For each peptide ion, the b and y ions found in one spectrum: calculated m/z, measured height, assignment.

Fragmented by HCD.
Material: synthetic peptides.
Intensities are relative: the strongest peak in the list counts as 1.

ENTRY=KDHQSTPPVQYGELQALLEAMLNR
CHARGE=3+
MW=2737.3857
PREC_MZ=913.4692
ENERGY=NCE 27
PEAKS
175.119 (rel. int. 0.17) "y1"
402.246 (rel. int. 0.18) "y3"
533.286 (rel. int. 0.38) "y4"
559.783 (rel. int. 0.33) "b10++"
604.324 (rel. int. 0.53) "y5"
697.326 (rel. int. 0.59) "b6"
733.366 (rel. int. 0.91) "y6"
734.347 (rel. int. 0.80) "b13++"
790.889 (rel. int. 0.50) "b14++"
846.450 (rel. int. 0.97) "y7"
854.918 (rel. int. 0.38) "b15++"
890.437 (rel. int. 0.88) "b16++"
891.432 (rel. int. 0.49) "b8"
946.979 (rel. int. 0.71) "b17++"
959.534 (rel. int. 1.00) "y8"
973.014 (rel. int. 0.48) "y17++"
990.500 (rel. int. 0.34) "b9"
1003.521 (rel. int. 0.24) "b18++"
1021.541 (rel. int. 0.63) "y18++"
1030.571 (rel. int. 0.61) "y9"
1068.042 (rel. int. 0.26) "b19++"
1118.559 (rel. int. 0.50) "b10"
1158.630 (rel. int. 0.65) "y10"
END

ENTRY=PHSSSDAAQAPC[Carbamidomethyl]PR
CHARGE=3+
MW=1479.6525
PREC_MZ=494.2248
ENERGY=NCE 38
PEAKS
175.119 (rel. int. 0.11) "y1"
235.119 (rel. int. 0.27) "b2"
265.131 (rel. int. 0.26) "y4++"
272.172 (rel. int. 0.17) "y2"
306.125 (rel. int. 0.06) "b6++"
341.643 (rel. int. 0.09) "b7++"
377.162 (rel. int. 0.06) "b8++"
432.202 (rel. int. 0.09) "y3"
529.255 (rel. int. 1.00) "y4"
600.292 (rel. int. 0.33) "y5"
611.242 (rel. int. 0.21) "b6"
682.279 (rel. int. 0.32) "b7"
728.351 (rel. int. 0.16) "y6"
753.316 (rel. int. 0.16) "b8"
799.388 (rel. int. 0.03) "y7"
881.375 (rel. int. 0.05) "b9"
END

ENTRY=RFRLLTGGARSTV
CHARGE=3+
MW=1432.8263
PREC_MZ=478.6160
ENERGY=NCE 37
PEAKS
118.086 (rel. int. 0.24) "y1"
219.134 (rel. int. 0.08) "y2"
230.643 (rel. int. 0.44) "b3++"
287.185 (rel. int. 0.07) "b4++"
304.177 (rel. int. 0.11) "b2"
343.727 (rel. int. 0.05) "b5++"
374.701 (rel. int. 0.02) "y8++"
422.761 (rel. int. 0.03) "b7++"
451.272 (rel. int. 0.26) "b8++"
460.278 (rel. int. 0.05) "b3"
462.267 (rel. int. 0.04) "y4"
486.791 (rel. int. 0.34) "b9++"
533.304 (rel. int. 0.06) "y5"
565.836 (rel. int. 0.07) "y11++"
590.326 (rel. int. 0.30) "y6"
639.370 (rel. int. 0.32) "y12++"
647.347 (rel. int. 1.00) "y7"
748.395 (rel. int. 0.74) "y8"
861.479 (rel. int. 0.15) "y9"
972.574 (rel. int. 0.03) "b9"
974.563 (rel. int. 0.09) "y10"
END

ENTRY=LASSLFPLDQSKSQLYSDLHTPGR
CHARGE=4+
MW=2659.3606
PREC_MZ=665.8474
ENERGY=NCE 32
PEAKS
165.100 (rel. int. 0.03) "y3++"
175.119 (rel. int. 0.11) "y1"
185.128 (rel. int. 0.53) "b2"
272.160 (rel. int. 0.09) "b3"
284.154 (rel. int. 0.11) "y5++"
329.193 (rel. int. 0.46) "y3"
340.696 (rel. int. 0.10) "y6++"
359.193 (rel. int. 0.09) "b4"
430.241 (rel. int. 0.30) "y4"
441.725 (rel. int. 0.07) "y8++"
523.257 (rel. int. 0.08) "y9++"
567.300 (rel. int. 0.32) "y5"
579.799 (rel. int. 0.05) "y10++"
611.303 (rel. int. 0.10) "y16+++"
648.997 (rel. int. 0.08) "y17+++"
680.384 (rel. int. 0.17) "y6"
681.348 (rel. int. 1.00) "y18+++"
687.344 (rel. int. 0.07) "y12++"
730.371 (rel. int. 0.44) "y19+++"
751.392 (rel. int. 0.07) "y13++"
794.908 (rel. int. 0.11) "y14++"
795.411 (rel. int. 0.23) "y7"
858.937 (rel. int. 0.08) "y15++"
882.443 (rel. int. 0.22) "y8"
916.450 (rel. int. 0.19) "y16++"
972.992 (rel. int. 0.11) "y17++"
1021.519 (rel. int. 0.78) "y18++"
1045.506 (rel. int. 0.17) "y9"
1095.053 (rel. int. 0.12) "y19++"
1158.590 (rel. int. 0.06) "y10"
1159.599 (rel. int. 0.05) "b11"
1373.681 (rel. int. 0.09) "y12"
END